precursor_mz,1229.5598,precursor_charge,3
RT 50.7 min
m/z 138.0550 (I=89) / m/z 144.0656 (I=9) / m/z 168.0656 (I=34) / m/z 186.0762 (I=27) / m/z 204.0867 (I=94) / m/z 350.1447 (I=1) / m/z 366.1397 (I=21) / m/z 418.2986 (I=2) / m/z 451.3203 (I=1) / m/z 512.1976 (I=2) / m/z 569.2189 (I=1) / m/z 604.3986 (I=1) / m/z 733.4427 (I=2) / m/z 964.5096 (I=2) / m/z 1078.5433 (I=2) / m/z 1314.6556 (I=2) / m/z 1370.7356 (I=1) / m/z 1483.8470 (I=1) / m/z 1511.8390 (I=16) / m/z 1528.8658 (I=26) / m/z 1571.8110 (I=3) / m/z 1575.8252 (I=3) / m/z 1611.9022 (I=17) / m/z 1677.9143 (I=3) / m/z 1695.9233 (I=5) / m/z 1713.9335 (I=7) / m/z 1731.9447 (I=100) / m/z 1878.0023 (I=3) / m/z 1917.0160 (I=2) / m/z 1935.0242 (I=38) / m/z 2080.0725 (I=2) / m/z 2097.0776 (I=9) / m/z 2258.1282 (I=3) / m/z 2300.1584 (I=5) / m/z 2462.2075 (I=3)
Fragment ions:
* 138.0550 = oxonium HexNAc fragment
* 144.0656 = oxonium HexNAc fragment
* 168.0656 = oxonium HexNAc-2H2O
* 186.0762 = oxonium HexNAc-H2O
* 204.0867 = oxonium HexNAc
* 366.1397 = oxonium HexHexNAc
* 418.2986 = b1+
* 451.3203 = y1+
* 604.3986 = b3+
* 733.4427 = b4+
* 964.5096 = b6+
* 1078.5433 = b7+
* 1528.8658 = Y0+
* 1731.9447 = Y1+
* 1935.0242 = Y2+
* 2097.0776 = Y3+
Best hit: [TMTpro]-LSVEC[Carbamidomethyl]ANK[TMTpro] plus an N-glycan near 2158 Da; its composition is open
Assignment confidence: 90%
Measured neutral mass: 3685.658 Da

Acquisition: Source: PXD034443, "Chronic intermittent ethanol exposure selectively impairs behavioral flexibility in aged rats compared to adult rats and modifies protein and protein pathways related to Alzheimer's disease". Sample: Rattus norvegicus. Sample details: material: hippocampus; time: young adult (8 weeks old at start); tmt mix: ethanol gavage and water gavage rats; fraction: 3. The protein sample was treated with trypsin for digestion. Measurements were performed with Q Exactive HF as the instrument.